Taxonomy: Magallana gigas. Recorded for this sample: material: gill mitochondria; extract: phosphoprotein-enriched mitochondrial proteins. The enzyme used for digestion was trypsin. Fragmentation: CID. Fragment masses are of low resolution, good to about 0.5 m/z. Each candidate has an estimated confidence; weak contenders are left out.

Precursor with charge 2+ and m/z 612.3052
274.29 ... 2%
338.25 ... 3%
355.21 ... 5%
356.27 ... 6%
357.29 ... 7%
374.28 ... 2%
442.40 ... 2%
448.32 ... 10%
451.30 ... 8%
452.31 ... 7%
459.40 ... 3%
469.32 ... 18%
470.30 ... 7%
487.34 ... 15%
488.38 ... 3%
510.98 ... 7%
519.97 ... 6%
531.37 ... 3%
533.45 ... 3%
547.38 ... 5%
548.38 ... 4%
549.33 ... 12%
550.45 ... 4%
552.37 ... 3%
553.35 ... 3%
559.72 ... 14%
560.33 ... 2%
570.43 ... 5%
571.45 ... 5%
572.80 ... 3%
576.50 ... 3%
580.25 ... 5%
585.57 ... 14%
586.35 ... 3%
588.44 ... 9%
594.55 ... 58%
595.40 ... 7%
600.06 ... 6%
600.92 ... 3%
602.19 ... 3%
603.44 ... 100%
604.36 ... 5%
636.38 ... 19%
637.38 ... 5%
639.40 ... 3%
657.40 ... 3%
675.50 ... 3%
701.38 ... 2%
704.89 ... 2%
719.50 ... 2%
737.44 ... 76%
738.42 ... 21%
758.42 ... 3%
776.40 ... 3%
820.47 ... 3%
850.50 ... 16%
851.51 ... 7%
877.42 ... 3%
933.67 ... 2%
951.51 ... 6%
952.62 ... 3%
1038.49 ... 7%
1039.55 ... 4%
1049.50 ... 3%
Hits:
1) ANSTITSTC(pam)VR | 90%
PTMs: propionamide on C9 | Formula: C48H86N16O19S | Calculated mass: 1222.5976 Da | Precursor error: -1.4 ppm | Backbone bonds with an ion: 9 of 10 | Neutral mass: 1222.596 Da | Residues whose order the peaks leave open: A1-N2
Fragment assignments: 274.29 = y2 | 448.32 = y3 | 549.33 = y4 | 636.38 = y5 | 737.44 = y6 | 850.50 = y7 | 951.51 = y8 | 1038.49 = y9 | 374.28 = b4 | 487.34 = b5 | 588.44 = b6 | 675.50 = b7 | 776.40 = b8 | 1049.50 = b10 | 531.37 = y4-H2O | 719.50 = y6-H2O | 356.27 = b4-H2O | 357.29 = b4-NH3 | 469.32 = b5-H2O | 570.43 = b6-H2O | 657.40 = b7-H2O | 758.42 = b8-H2O | 560.33 = a6 | 603.44 = parent-H2O++ | 488.38 = b5 isotope | 550.45 = y4 isotope | 637.38 = y5 isotope | 738.42 = y6 isotope | 851.51 = y7 isotope | 952.62 = y8 isotope | 1039.55 = y9 isotope